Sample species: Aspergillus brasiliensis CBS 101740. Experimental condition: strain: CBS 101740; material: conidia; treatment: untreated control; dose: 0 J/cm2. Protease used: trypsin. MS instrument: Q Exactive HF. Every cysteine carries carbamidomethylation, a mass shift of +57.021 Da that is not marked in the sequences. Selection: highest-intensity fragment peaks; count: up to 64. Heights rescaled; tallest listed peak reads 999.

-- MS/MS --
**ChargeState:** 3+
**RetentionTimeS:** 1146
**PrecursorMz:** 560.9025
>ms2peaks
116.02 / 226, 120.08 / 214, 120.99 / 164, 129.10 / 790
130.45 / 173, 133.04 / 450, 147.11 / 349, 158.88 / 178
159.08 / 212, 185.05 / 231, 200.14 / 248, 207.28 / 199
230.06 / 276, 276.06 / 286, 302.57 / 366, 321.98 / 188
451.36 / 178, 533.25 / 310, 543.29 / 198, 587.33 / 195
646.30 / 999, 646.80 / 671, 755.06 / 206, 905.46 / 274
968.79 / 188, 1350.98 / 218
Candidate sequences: {"CDNPECPRPTCFK": 0.90}
Modified residues: only the fixed ones
Precursor error: +0.1 ppm
Matched intensity: 46%
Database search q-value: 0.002
Taxon: Aspergillus brasiliensis
Neutral mass: 1679.686 Da
Residues the ladder does not order: C1-D2, P4-E5, P7-F12
Marked peaks:
- immonium F, 120.08
- y1-18, 129.10
- a1, 133.04
- y1, 147.11
- b2, 276.06
- y8(2+), 533.25
- y10(2+), 646.30
- y7, 905.46